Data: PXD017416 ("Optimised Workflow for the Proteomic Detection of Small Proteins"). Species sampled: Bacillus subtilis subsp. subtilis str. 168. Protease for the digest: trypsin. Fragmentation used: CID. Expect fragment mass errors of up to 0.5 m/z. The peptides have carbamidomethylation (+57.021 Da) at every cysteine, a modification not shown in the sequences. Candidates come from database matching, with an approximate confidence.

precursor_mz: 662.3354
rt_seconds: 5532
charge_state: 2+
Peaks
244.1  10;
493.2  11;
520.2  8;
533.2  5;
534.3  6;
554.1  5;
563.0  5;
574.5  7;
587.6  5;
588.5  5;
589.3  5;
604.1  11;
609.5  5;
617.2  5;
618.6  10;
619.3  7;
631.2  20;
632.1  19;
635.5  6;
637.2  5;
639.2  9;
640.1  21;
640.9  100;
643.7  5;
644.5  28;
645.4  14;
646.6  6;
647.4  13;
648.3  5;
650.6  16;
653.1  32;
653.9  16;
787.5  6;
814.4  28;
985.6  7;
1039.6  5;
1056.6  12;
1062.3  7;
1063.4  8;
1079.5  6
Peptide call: GPIAK(carb)FFDEEK
Certainty: 0.90
Modifications: carbamylation on K5
Matched intensity: 24%
Cleavages seen: 4 of 10
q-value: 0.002
From protein: Aspartate--tRNA(Asp/Asn) ligase (aspS, O32038)
Observed mass: 1322.656 Da
Ion assignments:
653.1	p-H2O++
814.4	y_6
1056.6	y_8
493.2	b_5-NH3 or y_7++
639.2	b_6-H2O
520.2	y_4
985.6	y_7
787.5	b_7-NH3
1039.6	y_8-NH3